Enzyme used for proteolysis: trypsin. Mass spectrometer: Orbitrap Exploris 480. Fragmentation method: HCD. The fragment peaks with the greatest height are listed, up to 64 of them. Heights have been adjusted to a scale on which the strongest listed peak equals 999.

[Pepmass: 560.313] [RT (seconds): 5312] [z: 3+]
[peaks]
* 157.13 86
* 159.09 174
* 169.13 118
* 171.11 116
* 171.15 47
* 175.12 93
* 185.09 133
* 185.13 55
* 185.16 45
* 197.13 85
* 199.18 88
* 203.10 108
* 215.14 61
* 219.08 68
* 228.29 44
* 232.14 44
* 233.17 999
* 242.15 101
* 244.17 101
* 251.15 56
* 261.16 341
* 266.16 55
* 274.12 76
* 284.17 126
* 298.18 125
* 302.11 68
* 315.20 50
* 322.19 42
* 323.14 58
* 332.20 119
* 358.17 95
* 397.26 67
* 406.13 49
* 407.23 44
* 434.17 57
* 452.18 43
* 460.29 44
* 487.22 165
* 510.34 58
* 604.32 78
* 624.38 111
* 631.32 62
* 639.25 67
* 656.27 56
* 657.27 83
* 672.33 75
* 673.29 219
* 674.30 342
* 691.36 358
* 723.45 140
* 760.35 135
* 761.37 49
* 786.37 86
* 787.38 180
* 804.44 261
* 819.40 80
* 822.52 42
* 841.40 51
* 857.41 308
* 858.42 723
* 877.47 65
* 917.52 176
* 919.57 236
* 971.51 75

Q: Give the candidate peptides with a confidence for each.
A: {"LGLAM(ox)EEPVVNILHK": "high"}

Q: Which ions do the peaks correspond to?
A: 284.17 -> y(2) | 397.26 -> y(3) | 510.34 -> y(4) | 624.38 -> y(5) | 723.45 -> y(6) | 822.52 -> y(7) | 919.57 -> y(8) | 460.29 -> y(8)(2+) | 171.11 -> b(2) | 631.32 -> b(6) | 760.35 -> b(7) | 857.41 -> b(8) | 266.16 -> y(2)-18

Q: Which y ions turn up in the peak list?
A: y2, y3, y4, y5, y6, y7 and y8.

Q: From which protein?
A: glycerophosphodiester phosphodiesterase (BmGlpQ, Q7YZB5), residues 191 to 205.

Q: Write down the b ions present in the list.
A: b2, b6, b7 and b8.